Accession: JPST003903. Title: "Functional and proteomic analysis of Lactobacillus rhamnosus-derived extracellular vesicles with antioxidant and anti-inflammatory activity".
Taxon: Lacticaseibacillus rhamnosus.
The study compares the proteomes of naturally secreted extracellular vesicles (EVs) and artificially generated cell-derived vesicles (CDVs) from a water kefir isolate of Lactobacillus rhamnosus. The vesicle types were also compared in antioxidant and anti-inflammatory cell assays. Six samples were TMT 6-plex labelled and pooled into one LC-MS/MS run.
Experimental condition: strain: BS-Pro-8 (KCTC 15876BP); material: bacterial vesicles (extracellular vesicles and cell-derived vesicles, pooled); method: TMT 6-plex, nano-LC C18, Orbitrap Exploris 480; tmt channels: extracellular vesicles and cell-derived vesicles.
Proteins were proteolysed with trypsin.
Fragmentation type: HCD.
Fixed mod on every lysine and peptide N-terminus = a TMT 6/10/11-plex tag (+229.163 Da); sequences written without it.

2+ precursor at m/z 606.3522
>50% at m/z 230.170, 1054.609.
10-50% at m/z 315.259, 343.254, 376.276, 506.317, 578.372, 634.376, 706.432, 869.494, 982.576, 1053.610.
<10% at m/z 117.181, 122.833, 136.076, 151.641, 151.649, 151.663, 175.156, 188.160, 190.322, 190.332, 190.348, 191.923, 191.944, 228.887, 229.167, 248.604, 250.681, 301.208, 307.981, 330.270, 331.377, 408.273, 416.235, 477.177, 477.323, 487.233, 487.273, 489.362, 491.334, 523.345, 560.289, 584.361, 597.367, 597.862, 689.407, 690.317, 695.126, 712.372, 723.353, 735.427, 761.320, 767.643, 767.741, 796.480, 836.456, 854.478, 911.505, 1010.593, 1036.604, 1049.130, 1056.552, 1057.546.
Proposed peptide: ADGSYIK
Certainty: fairly confident
Backbone bonds with an ion: 5 of 6; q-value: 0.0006; Organism: Lacticaseibacillus rhamnosus
Matched peaks: 230.170 is whole tag, 376.276 is y_1, 416.235 is b_2, 796.480 is y_5, 560.289 is b_4, 911.505 is y_6, 301.208 is b_1, 723.353 is b_5, 489.362 is y_2, 136.076 is imm. Y